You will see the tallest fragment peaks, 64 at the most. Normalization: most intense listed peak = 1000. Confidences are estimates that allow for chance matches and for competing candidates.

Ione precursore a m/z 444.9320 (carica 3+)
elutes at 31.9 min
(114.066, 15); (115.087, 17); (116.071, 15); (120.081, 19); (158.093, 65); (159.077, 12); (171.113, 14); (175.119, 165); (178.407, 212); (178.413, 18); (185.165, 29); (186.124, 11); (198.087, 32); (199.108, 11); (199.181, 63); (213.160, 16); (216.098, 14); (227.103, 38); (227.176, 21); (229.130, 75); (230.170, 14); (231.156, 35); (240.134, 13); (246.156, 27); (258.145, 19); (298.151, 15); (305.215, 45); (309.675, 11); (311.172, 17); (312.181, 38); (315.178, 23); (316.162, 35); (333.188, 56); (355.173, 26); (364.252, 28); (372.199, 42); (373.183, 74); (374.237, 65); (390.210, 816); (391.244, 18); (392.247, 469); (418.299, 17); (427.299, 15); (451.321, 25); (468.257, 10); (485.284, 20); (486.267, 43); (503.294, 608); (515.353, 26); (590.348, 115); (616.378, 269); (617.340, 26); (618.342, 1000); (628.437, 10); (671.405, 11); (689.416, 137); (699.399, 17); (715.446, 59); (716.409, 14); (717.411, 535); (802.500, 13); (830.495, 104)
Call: [TMTpro]-SPEVLLGSAR [99%]
Modifications: a TMTpro tag on the N-terminus; Elemental formula: C52[13C]7H102N14[15N]2O18; Calculated monoisotopic mass: 1331.7734 Da; Precursor error: +0.6 ppm; Bonds covered: 8 of 9; From protein: Cyclin-dependent kinase 1 (CDK1, P06493); Position in protein: 171-180; Protein's organism: Homo sapiens; Observed mass: 1331.774 Da; Residues the ladder does not order: P2-E3
Identified fragments:
175.119 → y1
246.156 → y2
333.188 → y3
390.210 → y4
503.294 → y5
616.378 → y6
715.446 → y7
392.247 → b1
618.342 → b3
717.411 → b4
830.495 → b5
158.093 → y1-NH3
229.130 → y2-NH3
315.178 → y3-H2O
316.162 → y3-NH3
372.199 → y4-H2O
373.183 → y4-NH3
485.284 → y5-H2O
486.267 → y5-NH3
699.399 → b4-H2O
364.252 → a1
590.348 → a3
689.416 → a4
802.500 → a5
159.077 → int. SA
171.113 → int. LG
185.165 → int. VL-CO
198.087 → int. GSA-H2O
199.108 → int. PE-CO
199.181 → int. LL-CO
213.160 → int. VL
216.098 → int. GSA
227.103 → int. PE
227.176 → int. LL
240.134 → int. LGS-H2O
258.145 → int. LGS
305.215 → tag ion

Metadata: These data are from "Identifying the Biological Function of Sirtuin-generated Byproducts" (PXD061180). Organism(s): Homo sapiens. Proteolysis was carried out with trypsin. How were the spectra acquired? On Orbitrap Fusion Lumos, using HCD.